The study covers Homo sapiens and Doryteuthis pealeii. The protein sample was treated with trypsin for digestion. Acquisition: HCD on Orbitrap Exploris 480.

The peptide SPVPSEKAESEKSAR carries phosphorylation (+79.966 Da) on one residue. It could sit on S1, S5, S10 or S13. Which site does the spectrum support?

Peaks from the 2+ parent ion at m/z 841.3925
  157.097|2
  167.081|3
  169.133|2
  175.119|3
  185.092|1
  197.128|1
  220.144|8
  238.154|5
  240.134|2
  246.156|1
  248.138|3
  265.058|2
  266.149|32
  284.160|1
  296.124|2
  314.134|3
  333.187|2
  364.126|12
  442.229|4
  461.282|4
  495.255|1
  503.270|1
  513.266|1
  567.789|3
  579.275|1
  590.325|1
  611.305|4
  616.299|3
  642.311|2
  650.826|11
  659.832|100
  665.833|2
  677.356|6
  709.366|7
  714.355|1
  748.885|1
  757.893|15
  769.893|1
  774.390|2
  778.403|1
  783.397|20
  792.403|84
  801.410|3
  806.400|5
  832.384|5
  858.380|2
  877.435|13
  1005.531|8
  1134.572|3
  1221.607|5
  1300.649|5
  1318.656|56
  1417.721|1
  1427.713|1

For y_12²⁺ at 659.832, y_14²⁺ at 757.893 and y_12 at 1318.656, S1 gives a match and placement on S5 gives none. y_12²⁺ at 659.832, y_14²⁺ at 757.893 and y_12 at 1318.656 can be matched with the modification on S1, but not with it on S10. For y_12²⁺ at 659.832, y_14²⁺ at 757.893 and y_12 at 1318.656, S1 gives a match and placement on S13 gives none. Answer: S1 (S[Phospho]PVPSEKAESEKSAR).

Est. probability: 99%
Annotated peaks:
- 157.10: int PS-CO
- 167.08: b_2-H3PO4
- 169.13: int PV-CO
- 175.12: y_1
- 185.09: int PS
- 197.13: int PV
- 246.16: y_2
- 265.06: b_2
- 266.15: b_3-H3PO4
- 284.16: int VPS
- 296.12: int PSE-H2O
- 314.13: int PSE
- 333.19: y_3
- 364.13: b_3
- 442.23: int PSEK
- 461.28: y_4
- 503.27: y_9²⁺
- 513.27: int PSEKA
- 567.79: y_10²⁺
- 579.28: b_6-H3PO4
- 590.33: y_5
- 611.31: y_11²⁺
- 642.31: int PSEKAE
- 650.83: y_12-H2O²⁺
- 659.83: y_12²⁺
- 677.36: y_6
- 709.37: y_13²⁺
- 748.89: y_14-H2O²⁺
- 757.89: y_14²⁺
- 778.40: b_8-H3PO4
- 792.40: parent-H3PO4²⁺
- 806.40: y_7
- 832.38: parent-H2O²⁺
- 858.38: b_8-H2O
- 877.44: y_8
- 1005.53: y_9
- 1134.57: y_10
- 1221.61: y_11
- 1300.65: y_12-H2O
- 1318.66: y_12
- 1417.72: y_13